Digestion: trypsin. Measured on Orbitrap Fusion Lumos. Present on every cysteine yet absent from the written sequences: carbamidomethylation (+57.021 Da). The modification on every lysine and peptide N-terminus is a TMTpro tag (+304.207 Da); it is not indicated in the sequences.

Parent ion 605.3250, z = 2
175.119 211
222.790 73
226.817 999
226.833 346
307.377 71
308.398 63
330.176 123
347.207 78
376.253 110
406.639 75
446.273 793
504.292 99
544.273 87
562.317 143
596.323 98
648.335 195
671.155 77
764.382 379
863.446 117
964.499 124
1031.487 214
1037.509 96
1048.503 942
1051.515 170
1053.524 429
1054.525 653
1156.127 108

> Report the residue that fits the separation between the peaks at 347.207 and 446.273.
The observed gap, 99.066, agrees with the residue mass of valine (V), 99.068.

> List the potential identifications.
AGQ(+0.98)SDVTAR
Certainty: firm, 98%

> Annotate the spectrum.
175.119 = y1, 330.176 = y3-NH3, 347.207 = y3, 376.253 = b1, 446.273 = y4, 544.273 = y5-NH3, 562.317 = b3, 596.323 = prec-H2O++, 648.335 = y6, 764.382 = b5, 863.446 = b6, 964.499 = b7

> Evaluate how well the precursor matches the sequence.
The theoretical m/z is 605.3234, which gives an error of +2.7 ppm.

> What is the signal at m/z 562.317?
m/z 562.317 is labelled b3, which refers to the first 3 residues (AGQ), charge 1+.

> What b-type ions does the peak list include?
b1, b3, b5, b6 and b7.